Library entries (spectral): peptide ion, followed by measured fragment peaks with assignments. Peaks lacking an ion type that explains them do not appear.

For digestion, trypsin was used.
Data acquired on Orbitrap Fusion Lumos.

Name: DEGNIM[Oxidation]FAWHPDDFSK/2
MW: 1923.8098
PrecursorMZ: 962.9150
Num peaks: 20
217.0814 14 a2
234.1432 13 y2
245.0766 25 b2
302.0993 9 b3
328.1144 20 internal PDD
381.2137 13 y3
416.1413 20 b4
475.1802 11 internal PDDF
496.2391 11 y4
529.2264 9 b5
611.2678 12 y5
690.3087 9 y6-H2O
708.3208 100 y6
827.3634 12 y7-H2O
845.3805 24 y7
1031.4639 9 y8
1102.5029 9 y9
1249.5817 11 y10
1250.5601 8 b11-CH4SO
1332.6053 28 y11-CH4SO
Assignment confidence: confident